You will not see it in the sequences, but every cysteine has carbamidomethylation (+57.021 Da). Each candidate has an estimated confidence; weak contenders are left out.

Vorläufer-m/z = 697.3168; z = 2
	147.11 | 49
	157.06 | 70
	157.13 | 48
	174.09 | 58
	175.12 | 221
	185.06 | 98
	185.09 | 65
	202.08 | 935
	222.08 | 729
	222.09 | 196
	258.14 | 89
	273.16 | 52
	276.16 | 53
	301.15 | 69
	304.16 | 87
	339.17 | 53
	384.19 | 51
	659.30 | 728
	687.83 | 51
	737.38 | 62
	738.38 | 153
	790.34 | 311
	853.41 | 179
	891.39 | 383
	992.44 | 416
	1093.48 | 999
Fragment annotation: {"a2": 174.09, "y1": 175.12, "b2-NH3": 185.06, "b2": 202.08, "a3": 273.16, "b3": 301.15, "y2": 304.16, "b4-H2O": 384.19, "y5": 659.30, "y6": 790.34, "y7": 891.39, "y8": 992.44, "y9": 1093.48}
ID: SNVTTTMPEEER
P(correct): 99%
Modifications: none
Molecular formula: C55H92N16O24S
Precursor error: -0.0 ppm
Explained intensity: 71%
Backbone bonds with an ion: 8 of 11
Protein's organism: Cajanus cajan
Precursor neutral mass: 1392.619 Da

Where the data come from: Biological source: Cajanus cajan. Sample details: material: leaf. Peptides were generated by digestion with trypsin. Acquired on Q Exactive HF.